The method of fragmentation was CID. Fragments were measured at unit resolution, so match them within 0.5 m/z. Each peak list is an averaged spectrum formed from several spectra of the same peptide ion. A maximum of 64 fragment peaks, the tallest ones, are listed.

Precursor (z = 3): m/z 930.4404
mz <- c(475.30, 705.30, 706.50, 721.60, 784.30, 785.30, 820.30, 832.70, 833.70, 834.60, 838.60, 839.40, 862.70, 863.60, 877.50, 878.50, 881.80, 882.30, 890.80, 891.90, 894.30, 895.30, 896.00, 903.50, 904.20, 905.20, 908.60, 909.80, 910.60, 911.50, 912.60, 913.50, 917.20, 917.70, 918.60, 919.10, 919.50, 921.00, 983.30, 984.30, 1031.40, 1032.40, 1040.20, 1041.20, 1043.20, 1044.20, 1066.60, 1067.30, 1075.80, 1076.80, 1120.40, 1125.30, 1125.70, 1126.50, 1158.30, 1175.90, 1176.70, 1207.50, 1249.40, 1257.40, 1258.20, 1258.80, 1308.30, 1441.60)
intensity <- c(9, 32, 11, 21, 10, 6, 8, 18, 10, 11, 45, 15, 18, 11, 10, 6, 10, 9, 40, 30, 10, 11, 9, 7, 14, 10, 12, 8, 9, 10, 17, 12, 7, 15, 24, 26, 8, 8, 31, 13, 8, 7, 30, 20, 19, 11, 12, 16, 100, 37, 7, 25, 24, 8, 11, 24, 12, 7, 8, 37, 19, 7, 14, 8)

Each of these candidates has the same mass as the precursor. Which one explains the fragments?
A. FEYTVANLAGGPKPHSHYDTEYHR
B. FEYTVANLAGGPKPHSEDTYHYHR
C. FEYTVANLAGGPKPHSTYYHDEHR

Candidate A. How many b and y ions does each candidate match? 22 for A, 18 for B and 16 for C.

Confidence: 0.99
Explained peaks:
* 475.30 = y3
* 705.30 = y5
* 721.60 = y11^2+
* 784.30 = y21^3+
* 820.30 = y6
* 838.60 = y22^3+
* 862.70 = y14^2+
* 890.80 = y15^2+
* 904.20 = b17^2+
* 983.30 = y7 or y17^2+
* 1040.20 = y18^2+
* 1043.20 = b19^2+
* 1066.60 = b10
* 1075.80 = y19^2+
* 1120.40 = y8
* 1125.30 = y20^2+
* 1158.30 = b21^2+
* 1175.90 = y21^2+
* 1207.50 = y9
* 1257.40 = y22^2+
* 1308.30 = b23^2+
* 1441.60 = y11